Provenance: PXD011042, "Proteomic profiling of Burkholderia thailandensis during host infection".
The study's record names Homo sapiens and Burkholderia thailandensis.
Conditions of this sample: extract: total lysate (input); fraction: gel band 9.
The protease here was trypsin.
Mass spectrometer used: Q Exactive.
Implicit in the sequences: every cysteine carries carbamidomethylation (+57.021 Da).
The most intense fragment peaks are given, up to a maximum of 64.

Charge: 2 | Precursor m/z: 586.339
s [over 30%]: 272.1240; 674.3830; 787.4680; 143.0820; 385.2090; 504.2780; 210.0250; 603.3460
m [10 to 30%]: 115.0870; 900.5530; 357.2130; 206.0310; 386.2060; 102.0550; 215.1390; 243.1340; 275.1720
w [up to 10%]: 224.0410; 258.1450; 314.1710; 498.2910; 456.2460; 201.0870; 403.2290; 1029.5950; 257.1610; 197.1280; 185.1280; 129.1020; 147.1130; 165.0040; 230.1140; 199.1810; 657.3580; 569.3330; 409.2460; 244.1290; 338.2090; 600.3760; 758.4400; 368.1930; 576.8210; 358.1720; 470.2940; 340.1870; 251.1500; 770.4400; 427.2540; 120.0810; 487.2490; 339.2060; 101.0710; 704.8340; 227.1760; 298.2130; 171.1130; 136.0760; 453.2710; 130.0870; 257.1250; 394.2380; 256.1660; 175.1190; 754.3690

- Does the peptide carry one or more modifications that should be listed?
  No modification to report.

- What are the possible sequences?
  AAEIIAVTQQK [high]

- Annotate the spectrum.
  272.12	b3
674.38	y6
787.47	y7
143.08	b2
385.21	b4
504.28	y4
603.35	y5
115.09	a2
900.55	y8
357.21	a4
386.21	y3-NH3
102.06	immonium E
215.14	internal EI-CO
243.13	internal EI
275.17	y2
258.15	y2-NH3
314.17	internal AEI
498.29	b5
201.09	internal AE
403.23	y3
1029.60	y9
257.16	y2-H2O
185.13	internal IA
129.10	y1-H2O
147.11	y1
230.11	internal TQ
199.18	internal II-CO
657.36	y6-NH3
569.33	b6
244.13	a3
358.17	internal TQQ
470.29	a5
770.44	y7-NH3
427.25	internal AEII
487.25	y4-NH3
101.07	immonium Q
227.18	internal II
298.21	internal IIA
171.11	internal AV
130.09	y1-NH3
257.13	internal QQ
394.24	y7++

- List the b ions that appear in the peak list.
  b2, b3, b4, b5 and b6.